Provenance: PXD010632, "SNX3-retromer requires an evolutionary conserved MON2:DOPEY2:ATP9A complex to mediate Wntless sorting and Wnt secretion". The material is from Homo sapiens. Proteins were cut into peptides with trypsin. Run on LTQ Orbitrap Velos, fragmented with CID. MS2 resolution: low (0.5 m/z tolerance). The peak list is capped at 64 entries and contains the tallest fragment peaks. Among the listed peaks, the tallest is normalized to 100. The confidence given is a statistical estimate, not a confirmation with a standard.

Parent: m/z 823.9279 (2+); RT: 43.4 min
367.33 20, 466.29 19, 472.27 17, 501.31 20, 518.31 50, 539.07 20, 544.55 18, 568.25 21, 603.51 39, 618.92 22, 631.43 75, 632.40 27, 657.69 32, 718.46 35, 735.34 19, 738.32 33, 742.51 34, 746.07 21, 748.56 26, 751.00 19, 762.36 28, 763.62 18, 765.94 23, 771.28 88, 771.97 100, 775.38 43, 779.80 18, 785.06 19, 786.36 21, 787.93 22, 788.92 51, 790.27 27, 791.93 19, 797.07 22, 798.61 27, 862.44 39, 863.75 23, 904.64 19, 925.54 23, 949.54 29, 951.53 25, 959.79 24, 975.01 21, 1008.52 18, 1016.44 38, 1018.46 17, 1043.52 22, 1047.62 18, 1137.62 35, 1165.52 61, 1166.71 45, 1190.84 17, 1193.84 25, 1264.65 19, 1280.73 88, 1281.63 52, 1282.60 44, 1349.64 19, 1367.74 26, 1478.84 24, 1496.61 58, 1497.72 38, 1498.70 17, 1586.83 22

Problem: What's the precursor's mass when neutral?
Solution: 1645.841 Da, found by subtracting 1.00728 from the m/z and multiplying the difference by 2.

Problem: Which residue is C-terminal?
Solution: K, lysine.

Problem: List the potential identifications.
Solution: R[Label:13C(6)]ILELSGSSSEDSEK[Label:2H(4)], probability 99%

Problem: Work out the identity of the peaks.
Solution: 367.33 -> y3; 1016.44 -> y10; 518.31 -> b4; 631.43 -> b5; 718.46 -> b6; 775.38 -> b7; 862.44 -> b8; 949.54 -> b9; 1165.52 -> b11; 1280.73 -> b12; 1367.74 -> b13; 1496.61 -> b14; 501.31 -> b4-17; 1018.46 -> b10-18; 1349.64 -> b13-18; 1008.52 -> a10; 632.40 -> b5+i; 1166.71 -> b11+i; 1281.63 -> b12+i; 1497.72 -> b14+i